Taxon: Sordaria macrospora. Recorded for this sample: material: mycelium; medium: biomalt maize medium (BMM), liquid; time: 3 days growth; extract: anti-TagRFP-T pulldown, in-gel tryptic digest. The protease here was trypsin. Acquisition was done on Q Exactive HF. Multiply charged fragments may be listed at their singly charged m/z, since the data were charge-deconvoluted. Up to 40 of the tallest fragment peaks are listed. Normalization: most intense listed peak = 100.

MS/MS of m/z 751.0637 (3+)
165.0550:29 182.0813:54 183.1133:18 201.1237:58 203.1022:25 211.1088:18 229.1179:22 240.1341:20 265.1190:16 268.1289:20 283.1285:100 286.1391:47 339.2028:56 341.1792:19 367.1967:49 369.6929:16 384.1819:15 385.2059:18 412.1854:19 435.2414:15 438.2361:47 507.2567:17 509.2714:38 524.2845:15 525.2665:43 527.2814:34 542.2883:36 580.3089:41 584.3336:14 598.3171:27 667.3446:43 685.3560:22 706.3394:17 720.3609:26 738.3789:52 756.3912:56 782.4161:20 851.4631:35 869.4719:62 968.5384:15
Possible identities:
#1 EVGVAAASALVSGLGNLGSITTTY (confidence 99%)
Formula: C98H163N25O35
Calculated mass: 2250.1743 Da
Precursor mass error: -2.3 ppm
Bond coverage: 11 of 23
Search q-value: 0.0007
Taxon: Sordaria macrospora
Observed mass: 2250.169 Da
Cleavage: one end was not made by the enzyme
What each peak is:
182.0813  y1
201.1237  a2
203.1022  internal TT
211.1088  b2-H2O
229.1179  b2
265.1190  y2-H2O
268.1289  b3-H2O
283.1285  y2
286.1391  b3
367.1967  b4-H2O
385.2059  b4
438.2361  b5-H2O
509.2714  b6-H2O
527.2814  b6
580.3089  b7-H2O
598.3171  b7
667.3446  b8-H2O
685.3560  b8
738.3789  b9-H2O
756.3912  b9
851.4631  b10-H2O
869.4719  b10
968.5384  b11